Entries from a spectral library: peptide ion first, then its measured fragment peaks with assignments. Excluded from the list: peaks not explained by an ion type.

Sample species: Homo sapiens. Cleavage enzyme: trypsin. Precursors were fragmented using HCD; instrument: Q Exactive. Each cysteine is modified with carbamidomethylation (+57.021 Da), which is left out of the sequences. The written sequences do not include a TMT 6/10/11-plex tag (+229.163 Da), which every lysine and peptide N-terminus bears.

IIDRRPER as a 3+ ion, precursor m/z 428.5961
* mass 157.11 | y 0.15 | assignment y1-H2O+
* mass 158.09 | y 0.10 | assignment y1-NH3+
* mass 175.12 | y 1.00 | assignment y1+
* mass 199.11 | y 0.03 | assignment internal PE-CO
* mass 201.11 | y 0.03 | assignment y3++
* mass 227.10 | y 0.05 | assignment internal PE
* mass 230.17 | y 0.71 | assignment intact tag
* mass 254.16 | y 0.09 | assignment internal RP
* mass 270.16 | y 0.04 | assignment y4-H2O++
* mass 270.65 | y 0.03 | assignment y4-NH3++
* mass 279.16 | y 0.27 | assignment y4++
* mass 315.26 | y 0.28 | assignment a1+
* mass 343.25 | y 0.35 | assignment b1+
* mass 348.21 | y 0.05 | assignment y5-H2O++
* mass 348.70 | y 0.56 | assignment y5-NH3++
* mass 357.21 | y 0.28 | assignment y5++
* mass 383.20 | y 0.11 | assignment y3-H2O+
* mass 401.21 | y 0.42 | assignment y3+
* mass 422.59 | y 0.24 | assignment precursor-H2O+++
* mass 422.92 | y 0.25 | assignment precursor-NH3+++
* mass 456.34 | y 0.21 | assignment b2+
* mass 539.30 | y 0.04 | assignment y4-H2O+
* mass 540.29 | y 0.03 | assignment y4-NH3+
* mass 546.82 | y 0.06 | assignment b7-NH3++
* mass 555.33 | y 0.06 | assignment b7++
* mass 557.32 | y 0.12 | assignment y4+
* mass 571.36 | y 0.78 | assignment b3+
Estimated probability: 0.95

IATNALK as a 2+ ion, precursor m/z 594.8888
* mass 230.17 | y 1.00 | assignment intact tag
* mass 287.13 | y 0.01 | assignment internal ATN
* mass 315.26 | y 0.23 | assignment a1+
* mass 343.25 | y 0.25 | assignment b1+
* mass 358.17 | y 0.04 | assignment internal ATNA
* mass 376.28 | y 0.36 | assignment y1+
* mass 386.30 | y 0.03 | assignment a2+
* mass 414.29 | y 0.15 | assignment b2+
* mass 487.35 | y 0.01 | assignment a3+
* mass 489.36 | y 0.14 | assignment y2+
* mass 515.34 | y 0.08 | assignment b3+
* mass 560.40 | y 0.08 | assignment y3+
* mass 585.89 | y 0.01 | assignment precursor-H2O++
* mass 586.38 | y 0.04 | assignment precursor-NH3++
* mass 601.39 | y 0.03 | assignment a4+
* mass 629.38 | y 0.12 | assignment b4+
* mass 672.42 | y 0.05 | assignment a5+
* mass 674.44 | y 0.09 | assignment y4+
* mass 700.42 | y 0.17 | assignment b5+
* mass 775.49 | y 0.11 | assignment y5+
* mass 785.51 | y 0.02 | assignment a6+
* mass 813.50 | y 0.09 | assignment b6+
* mass 846.52 | y 0.24 | assignment y6+
Estimated probability: 0.99

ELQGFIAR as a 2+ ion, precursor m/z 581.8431
* mass 120.08 | y 0.52 | assignment F immonium
* mass 157.11 | y 0.02 | assignment y1-H2O+
* mass 158.09 | y 0.26 | assignment y1-NH3+
* mass 175.12 | y 1.00 | assignment y1+
* mass 177.10 | y 0.03 | assignment internal GF-CO
* mass 186.09 | y 0.02 | assignment internal QG
* mass 205.10 | y 0.02 | assignment internal GF
* mass 229.13 | y 0.18 | assignment y2-NH3+
* mass 230.17 | y 0.85 | assignment intact tag
* mass 242.15 | y 0.08 | assignment internal LQ
* mass 246.16 | y 0.11 | assignment y2+
* mass 299.17 | y 0.04 | assignment internal LQG
* mass 318.18 | y 0.04 | assignment internal GFI
* mass 331.22 | y 0.26 | assignment a1+
* mass 333.16 | y 0.10 | assignment internal QGF
* mass 342.21 | y 0.08 | assignment y3-NH3+
* mass 359.21 | y 0.50 | assignment b1+
* mass 359.24 | y 0.03 | assignment y3+
* mass 444.30 | y 0.09 | assignment a2+
* mass 446.24 | y 0.06 | assignment internal LQGF
* mass 472.30 | y 0.28 | assignment b2+
* mass 506.31 | y 0.02 | assignment y4+
* mass 563.33 | y 0.15 | assignment y5+
* mass 572.36 | y 0.03 | assignment a3+
* mass 572.84 | y 0.03 | assignment precursor-H2O++
* mass 600.36 | y 0.31 | assignment b3+
* mass 629.38 | y 0.06 | assignment a4+
* mass 657.38 | y 0.96 | assignment b4+
* mass 674.36 | y 0.04 | assignment y6-NH3+
* mass 691.39 | y 0.18 | assignment y6+
* mass 776.45 | y 0.48 | assignment a5+
* mass 804.45 | y 0.97 | assignment b5+
* mass 889.53 | y 0.08 | assignment a6+
* mass 917.53 | y 0.21 | assignment b6+
Estimated probability: 0.99

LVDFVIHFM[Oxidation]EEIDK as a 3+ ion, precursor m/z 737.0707
* mass 120.08 | y 0.16 | assignment F immonium
* mass 223.16 | y 0.04 | assignment internal IH-CO
* mass 229.12 | y 0.03 | assignment internal ID
* mass 230.17 | y 0.65 | assignment intact tag
* mass 251.15 | y 0.07 | assignment internal IH
* mass 257.14 | y 0.14 | assignment internal HF-CO
* mass 277.09 | y 0.03 | assignment internal M[Oxidation]E
* mass 285.13 | y 0.13 | assignment internal HF
* mass 315.26 | y 0.08 | assignment a1+
* mass 343.25 | y 0.16 | assignment b1+
* mass 362.17 | y 0.03 | assignment internal VDF
* mass 376.28 | y 0.78 | assignment y1+
* mass 442.32 | y 0.10 | assignment b2+
* mass 491.30 | y 0.22 | assignment y2+
* mass 527.32 | y 0.21 | assignment b7++
* mass 557.35 | y 0.67 | assignment b3+
* mass 587.36 | y 0.04 | assignment y3-NH3+
* mass 600.85 | y 0.04 | assignment b8++
* mass 604.39 | y 0.24 | assignment y3+
* mass 615.32 | y 0.04 | assignment y8-CH4SO++
* mass 647.32 | y 0.03 | assignment y8++
* mass 647.82 | y 0.04 | assignment y8++ iso1
* mass 676.42 | y 0.09 | assignment a4+
* mass 704.42 | y 0.79 | assignment b4+
* mass 715.41 | y 0.04 | assignment y4-H2O+
* mass 733.43 | y 0.16 | assignment y4+
* mass 775.49 | y 0.17 | assignment a5+
* mass 803.49 | y 1.00 | assignment b5+
* mass 844.46 | y 0.07 | assignment y5-H2O+
* mass 862.47 | y 0.18 | assignment y5+
* mass 888.58 | y 0.07 | assignment a6+
* mass 916.57 | y 0.72 | assignment b6+
* mass 945.51 | y 0.34 | assignment y6-CH4SO+
* mass 1009.51 | y 0.05 | assignment y6+
* mass 1053.63 | y 0.03 | assignment b7+
* mass 1092.58 | y 0.24 | assignment y7-CH4SO+
* mass 1156.58 | y 0.03 | assignment y7+
* mass 1229.64 | y 0.06 | assignment y8-CH4SO+
Estimated probability: 0.99

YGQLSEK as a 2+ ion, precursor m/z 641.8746
* mass 136.08 | y 0.02 | assignment Y immonium
* mass 230.17 | y 1.00 | assignment intact tag
* mass 365.24 | y 0.21 | assignment a1+
* mass 376.28 | y 0.27 | assignment y1+
* mass 393.23 | y 0.14 | assignment b1+
* mass 450.26 | y 0.10 | assignment b2+
* mass 505.32 | y 0.09 | assignment y2+
* mass 550.32 | y 0.11 | assignment a3+
* mass 574.34 | y 0.02 | assignment y3-H2O+
* mass 578.31 | y 0.35 | assignment b3+
* mass 592.35 | y 0.26 | assignment y3+
* mass 633.36 | y 0.03 | assignment precursor-NH3++
* mass 633.87 | y 0.03 | assignment precursor-NH3++ iso1
* mass 663.40 | y 0.07 | assignment a4+
* mass 691.40 | y 0.14 | assignment b4+
* mass 705.43 | y 0.15 | assignment y4+
* mass 778.43 | y 0.08 | assignment b5+
* mass 833.49 | y 0.03 | assignment y5+
* mass 890.51 | y 0.16 | assignment y6+
* mass 907.47 | y 0.08 | assignment b6+
Estimated probability: 0.99